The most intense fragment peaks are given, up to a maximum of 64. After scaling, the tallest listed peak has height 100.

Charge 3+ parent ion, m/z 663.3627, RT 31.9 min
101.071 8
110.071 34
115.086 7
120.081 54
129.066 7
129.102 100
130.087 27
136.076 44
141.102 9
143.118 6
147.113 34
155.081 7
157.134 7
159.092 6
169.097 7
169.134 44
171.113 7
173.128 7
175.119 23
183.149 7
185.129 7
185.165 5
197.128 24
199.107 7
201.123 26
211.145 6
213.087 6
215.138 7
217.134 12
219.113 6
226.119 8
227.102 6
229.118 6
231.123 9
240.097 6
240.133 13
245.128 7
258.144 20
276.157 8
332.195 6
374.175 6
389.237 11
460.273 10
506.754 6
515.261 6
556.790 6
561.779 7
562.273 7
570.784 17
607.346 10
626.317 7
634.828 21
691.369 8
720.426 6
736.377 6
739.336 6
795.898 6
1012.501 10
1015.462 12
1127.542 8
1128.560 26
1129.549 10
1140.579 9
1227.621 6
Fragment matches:
101.071	immonium Q
110.071	immonium H
120.081	immonium F
129.102	y1-H2O
130.087	y1-NH3
147.113	y1
258.144	y2-H2O
276.157	y2
332.195	int IFA
389.237	y3
460.273	y4
607.346	y5
626.317	b11-NH3^2
634.828	b11^2
691.369	b12^2
720.426	y6
1140.579	b10
Plausible peptides: {"KHTRPTFSGQQIFALEK": "90%"}
PTMs: none
Calculated monoisotopic mass: 1987.0639 Da
Error: +1.2 ppm
Order taken from the database: K1-Q10

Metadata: The sample: run type: standard. Which fragmentation method? HCD. The sample consists of synthetic peptides.